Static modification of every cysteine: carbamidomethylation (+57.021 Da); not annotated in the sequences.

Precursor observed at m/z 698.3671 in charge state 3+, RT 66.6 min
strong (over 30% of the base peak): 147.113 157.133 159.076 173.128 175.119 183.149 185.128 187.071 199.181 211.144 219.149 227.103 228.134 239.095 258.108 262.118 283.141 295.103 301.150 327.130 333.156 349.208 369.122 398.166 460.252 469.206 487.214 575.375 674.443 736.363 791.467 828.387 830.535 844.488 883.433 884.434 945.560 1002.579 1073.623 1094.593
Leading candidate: DAASAAIYGAEAGN[Deamidated]GVVLITTK - very strong
PTMs: deamidation on N14
Chemical formula: C91H149N23O33
Theoretical neutral mass: 2092.0688 Da
Mass error: +5.1 ppm
Matched intensity: 51%
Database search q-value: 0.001
Neutral mass: 2092.079 Da
Peak assignments: 147.113 y1, 349.208 y3, 575.375 y5, 674.443 y6, 830.535 y8, 945.560 y9, 1002.579 y10, 1073.623 y11, 187.071 b2, 258.108 b3, 487.214 b6, 327.130 b4-H2O, 398.166 b5-H2O, 469.206 b6-H2O, 159.076 a2, 157.133 int(AI-CO), 185.128 int(AI), 301.150 int(AASA)

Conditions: Cleavage enzyme: trypsin. Note that the instrument was Q Exactive HF.